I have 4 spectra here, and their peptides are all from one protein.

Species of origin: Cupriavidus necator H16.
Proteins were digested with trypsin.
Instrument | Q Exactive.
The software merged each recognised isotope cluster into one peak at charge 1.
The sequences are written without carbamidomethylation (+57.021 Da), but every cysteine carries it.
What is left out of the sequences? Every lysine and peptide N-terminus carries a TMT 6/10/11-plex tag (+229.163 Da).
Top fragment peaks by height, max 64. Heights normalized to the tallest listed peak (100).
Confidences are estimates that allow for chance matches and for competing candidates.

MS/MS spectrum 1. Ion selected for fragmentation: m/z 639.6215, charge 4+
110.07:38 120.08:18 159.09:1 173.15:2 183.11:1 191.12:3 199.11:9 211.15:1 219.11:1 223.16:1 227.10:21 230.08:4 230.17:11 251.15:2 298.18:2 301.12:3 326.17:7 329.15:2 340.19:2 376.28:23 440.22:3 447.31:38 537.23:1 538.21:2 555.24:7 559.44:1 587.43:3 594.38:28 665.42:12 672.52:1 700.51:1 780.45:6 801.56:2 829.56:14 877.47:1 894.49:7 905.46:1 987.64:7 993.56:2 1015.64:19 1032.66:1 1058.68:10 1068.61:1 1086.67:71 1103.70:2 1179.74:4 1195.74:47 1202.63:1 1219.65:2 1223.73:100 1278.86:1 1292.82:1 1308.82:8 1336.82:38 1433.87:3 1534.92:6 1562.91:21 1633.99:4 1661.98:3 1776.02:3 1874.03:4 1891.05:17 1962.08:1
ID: KIEWAHLPEVNDAFAK
Assignment confidence: firm, 99%
Alternatives: n/a
Assignments:
110.07,imm H
120.08,imm F
159.09,imm W
191.12,int. AF-CO
199.11,int. PE-CO
211.15,int. LP
219.11,int. AF
223.16,int. HL-CO
227.10,int. PE
230.08,int. ND
230.17,intact tag
251.15,int. HL
301.12,int. NDA
326.17,int. PEV
329.15,int. VND
340.19,int. LPE
376.28,y1
440.22,int. PEVN
447.31,y2
555.24,int. PEVND
559.44,a1
587.43,b1
594.38,y3
665.42,y4
672.52,a2
700.51,b2
780.45,y5
801.56,a3
829.56,b3
877.47,y6-NH3
894.49,y6
987.64,a4
993.56,y7
1015.64,b4
1058.68,a5
1086.67,b5
1195.74,a6
1202.63,y9-NH3
1219.65,y9
1223.73,b6
1308.82,a7
1336.82,b7
1433.87,b8
1534.92,a9
1562.91,b9
1633.99,a10
1661.98,b10
1776.02,b11
1874.03,b12-NH3
1891.05,b12
1962.08,b13

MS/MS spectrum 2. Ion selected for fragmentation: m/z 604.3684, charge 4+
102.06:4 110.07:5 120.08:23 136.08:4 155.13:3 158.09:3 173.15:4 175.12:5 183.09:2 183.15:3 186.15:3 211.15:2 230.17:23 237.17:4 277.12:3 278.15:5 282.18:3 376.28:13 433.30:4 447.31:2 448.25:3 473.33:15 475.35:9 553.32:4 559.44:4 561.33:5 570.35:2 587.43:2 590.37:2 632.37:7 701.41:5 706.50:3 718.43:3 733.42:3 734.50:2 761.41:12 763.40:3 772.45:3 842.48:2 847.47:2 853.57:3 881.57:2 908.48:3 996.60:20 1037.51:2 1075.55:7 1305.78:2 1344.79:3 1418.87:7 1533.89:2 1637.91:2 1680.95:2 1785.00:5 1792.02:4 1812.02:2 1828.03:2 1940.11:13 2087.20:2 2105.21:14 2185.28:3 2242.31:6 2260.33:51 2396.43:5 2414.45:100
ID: KFFDITKEQDVK
Assignment confidence: firm, 99%
Alternatives: n/a
Assignments:
102.06,imm E
120.08,imm F
230.17,intact tag
376.28,y1
475.35,y2
559.44,a1
587.43,b1
590.37,y3
706.50,a2
718.43,y4
734.50,b2
847.47,y5
853.57,a3
881.57,b3
996.60,b4
1305.78,y7
1418.87,y8
1533.89,y9
1680.95,y10
1828.03,y11
1940.11,b10
2414.45,precursor

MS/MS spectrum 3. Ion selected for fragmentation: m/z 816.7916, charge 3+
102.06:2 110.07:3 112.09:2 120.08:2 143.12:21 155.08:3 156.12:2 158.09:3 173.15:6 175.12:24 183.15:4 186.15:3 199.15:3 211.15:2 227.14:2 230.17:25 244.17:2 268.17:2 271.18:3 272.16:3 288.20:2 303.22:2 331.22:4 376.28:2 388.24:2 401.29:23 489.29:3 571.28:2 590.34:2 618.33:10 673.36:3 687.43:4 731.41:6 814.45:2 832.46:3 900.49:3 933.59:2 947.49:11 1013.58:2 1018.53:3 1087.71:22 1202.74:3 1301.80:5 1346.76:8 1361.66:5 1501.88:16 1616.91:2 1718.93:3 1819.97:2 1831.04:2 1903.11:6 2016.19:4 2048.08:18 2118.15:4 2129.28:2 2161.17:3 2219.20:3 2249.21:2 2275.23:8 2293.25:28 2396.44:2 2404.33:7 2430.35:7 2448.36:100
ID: TGTEITDAEVDKTIDILR
Assignment confidence: firm, 99%
Alternatives: n/a
Assignments:
102.06,imm E
112.09,imm R-NH3
158.09,y1-NH3
175.12,y1
230.17,intact tag
271.18,y2-NH3
288.20,y2
303.22,a1
331.22,b1
388.24,b2
401.29,y3
489.29,b3
590.34,a4
618.33,b4
687.43,int. DKTI
731.41,b5
814.45,b6-H2O
832.46,b6
947.49,b7
1018.53,b8
1087.71,y7
1202.74,y8
1301.80,y9
1361.66,b11
1501.88,y11
1616.91,y12
1718.93,b12
1819.97,b13
1831.04,y14
2048.08,b15
2118.15,y17
2161.17,b16
2448.36,precursor

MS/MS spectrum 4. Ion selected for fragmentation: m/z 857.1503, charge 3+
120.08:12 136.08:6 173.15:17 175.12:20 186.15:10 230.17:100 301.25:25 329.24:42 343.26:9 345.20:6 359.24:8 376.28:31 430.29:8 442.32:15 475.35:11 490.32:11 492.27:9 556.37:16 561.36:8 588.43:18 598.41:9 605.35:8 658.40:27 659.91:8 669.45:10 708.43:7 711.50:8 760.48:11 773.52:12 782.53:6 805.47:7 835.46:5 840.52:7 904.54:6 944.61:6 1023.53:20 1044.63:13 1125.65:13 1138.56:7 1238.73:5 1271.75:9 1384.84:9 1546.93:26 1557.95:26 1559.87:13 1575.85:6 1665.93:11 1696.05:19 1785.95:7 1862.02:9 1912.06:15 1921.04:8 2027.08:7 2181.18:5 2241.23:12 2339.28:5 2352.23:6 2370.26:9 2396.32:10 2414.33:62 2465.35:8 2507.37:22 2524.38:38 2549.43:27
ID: VTLDFVGKIDGEEFAGGK
Assignment confidence: firm, 99%
Alternatives: n/a
Assignments:
120.08,imm F
230.17,intact tag
301.25,a1
329.24,b1
376.28,y1
430.29,b2
490.32,y3
561.36,y4
658.40,b4
659.91,b8^2+
708.43,y5
805.47,b5
904.54,b6
1023.53,y8
1138.56,y9
1546.93,b10
1665.93,y12
1862.02,b13
1912.06,y14
2027.08,y15
2241.23,y17

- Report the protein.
  Trigger factor (tig, Q0KBK5).

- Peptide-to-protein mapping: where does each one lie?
  KFFDITKEQDVK (74-85), TGTEITDAEVDKTIDILR (129-146), VTLDFVGKIDGEEFAGGK (176-193), KIEWAHLPEVNDAFAK (251-266).

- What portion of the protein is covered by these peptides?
  14% coverage, from 64 of 451 residues.